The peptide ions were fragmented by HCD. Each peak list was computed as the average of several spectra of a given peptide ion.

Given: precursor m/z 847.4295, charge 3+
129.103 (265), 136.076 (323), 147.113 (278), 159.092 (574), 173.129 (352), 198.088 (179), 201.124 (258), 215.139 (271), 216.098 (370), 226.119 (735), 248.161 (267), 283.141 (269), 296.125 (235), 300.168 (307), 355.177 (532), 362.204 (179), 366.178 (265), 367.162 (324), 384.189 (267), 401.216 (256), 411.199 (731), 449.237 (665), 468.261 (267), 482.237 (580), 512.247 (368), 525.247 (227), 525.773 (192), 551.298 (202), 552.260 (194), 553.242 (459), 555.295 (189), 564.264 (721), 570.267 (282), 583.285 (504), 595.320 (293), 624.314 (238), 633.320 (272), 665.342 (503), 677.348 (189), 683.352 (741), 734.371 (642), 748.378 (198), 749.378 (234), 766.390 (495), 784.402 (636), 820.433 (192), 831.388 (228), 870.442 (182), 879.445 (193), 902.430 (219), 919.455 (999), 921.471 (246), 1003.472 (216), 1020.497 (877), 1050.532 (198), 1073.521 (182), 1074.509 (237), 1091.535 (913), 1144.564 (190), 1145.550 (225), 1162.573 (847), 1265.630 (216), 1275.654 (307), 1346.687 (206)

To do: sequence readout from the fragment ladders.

A neutral mass of 2539.267 Da follows from the precursor at m/z 847.4295 with charge 3+.

Stepping through the y ions from the C-terminus, beginning from water plus a proton (19.018):
y1 147.113: +128.095 = K
y2 248.161: +101.048 = T
y3 362.204: +114.043 = N
y4 449.237: +87.033 = S
y5 564.264: +115.027 = D
y6 677.348: +113.084 = L/I
y7 734.371: +57.023 = G
y9 919.455: +185.084 = possibly A + N, or G + Q
y10 1020.497: +101.042 = T
y11 1091.535: +71.038 = A
y12 1162.573: +71.038 = A
y13 1275.654: +113.081 = L/I
y14 1346.687: +71.033 = A
Difference between MH+ and the last y ion: 1193.59 = a stretch that the mass alone does not identify

b ladder, starting at 1.007 for a proton, read from the N-terminus:
b2 216.098: +215.091 = possibly N + T, or Q + S
b4 384.189: +168.091 = possibly A + P
b5 570.267: +186.078 = W
b6 683.352: +113.085 = L/I
b7 784.402: +101.050 = T
b? 1265.630: +481.228 = a stretch that the mass alone does not identify

Given the precursor mass, the b ion at 784.402 and the y ion at 1346.687 break bonds that are 410.19 apart: a stretch that the mass alone does not identify

These singly charged ions give only part of the sequence: {215.091}{168.091}WLT{410.19}ALAAT{185.084}GLDSNTK. I and L are not distinguished.

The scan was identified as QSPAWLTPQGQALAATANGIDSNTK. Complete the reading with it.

- QS: calculated 215.091, observed 215.091
- PA: calculated 168.090, observed 168.091
- PQGQ: calculated 410.191, observed 410.19
- AN: calculated 185.080, observed 185.084
Its calculated mass is 2539.267 Da, and the precursor gives 2539.267.

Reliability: 99%
Matched peaks: 129.103 (y_1-18), 147.113 (y_1), 159.092 (immonium W), 198.088 (b_2-18), 215.139 (internal LT), 216.098 (b_2), 226.119 (internal PQ), 248.161 (y_2), 283.141 (internal PQG), 296.125 (b_3-17), 300.168 (internal WL), 355.177 (internal PAW), 362.204 (y_3), 366.178 (b_4-18), 367.162 (b_4-17), 384.189 (b_4), 401.216 (internal WLT), 411.199 (internal PQGQ), 449.237 (y_4), 468.261 (internal PAWL), 482.237 (internal PQGQA), 552.260 (b_5-18), 553.242 (b_5-17), 564.264 (y_5), 570.267 (b_5), 595.320 (internal PQGQAL), 665.342 (b_6-18), 677.348 (y_6), 683.352 (b_6), 734.371 (y_7), 766.390 (y_16^2+), 784.402 (b_7), 831.388 (y_8-17), 902.430 (y_9-17), 919.455 (y_9), 1003.472 (y_10-17), 1020.497 (y_10), 1073.521 (y_11-18), 1074.509 (y_11-17), 1091.535 (y_11), 1144.564 (y_12-18), 1145.550 (y_12-17), 1162.573 (y_12), 1265.630 (b_12), 1275.654 (y_13), 1346.687 (y_14)